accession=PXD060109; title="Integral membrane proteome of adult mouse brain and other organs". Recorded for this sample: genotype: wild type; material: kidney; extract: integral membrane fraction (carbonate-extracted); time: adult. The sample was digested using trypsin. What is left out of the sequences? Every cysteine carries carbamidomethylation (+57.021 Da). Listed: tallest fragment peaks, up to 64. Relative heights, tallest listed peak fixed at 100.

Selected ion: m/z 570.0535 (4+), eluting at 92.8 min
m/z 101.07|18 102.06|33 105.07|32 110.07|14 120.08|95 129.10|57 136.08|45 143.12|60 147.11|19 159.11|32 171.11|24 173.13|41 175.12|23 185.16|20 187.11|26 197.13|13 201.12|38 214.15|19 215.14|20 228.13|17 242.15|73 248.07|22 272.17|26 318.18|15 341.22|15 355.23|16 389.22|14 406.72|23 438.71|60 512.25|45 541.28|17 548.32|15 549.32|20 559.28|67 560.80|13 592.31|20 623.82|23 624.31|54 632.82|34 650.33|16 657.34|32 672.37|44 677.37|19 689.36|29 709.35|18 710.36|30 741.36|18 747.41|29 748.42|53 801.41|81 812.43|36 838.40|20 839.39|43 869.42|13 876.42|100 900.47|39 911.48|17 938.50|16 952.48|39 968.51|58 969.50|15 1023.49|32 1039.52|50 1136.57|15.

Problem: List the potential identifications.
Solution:
1) KSQASGIEVIQLFPEKGNM[+15.9949]GK: 0.99

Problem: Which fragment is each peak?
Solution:
mz,ion
147.11,y1
650.33,y6
876.42,y8
438.71,y8++
1023.49,y9
512.25,y9++
1136.57,y10
632.82,y11++
689.36,y12++
559.28,b6
672.37,b7
801.41,b8
900.47,b9
129.10,y1-H2O
187.11,y2-NH3
406.72,y8-CH4SO++
623.82,y11-H2O++
624.31,y11-NH3++
541.28,b6-H2O
341.22,internal-VIQ
355.23,internal-IQL
389.22,internal-QLF
101.07,immonium Q
102.06,immonium E
120.08,immonium F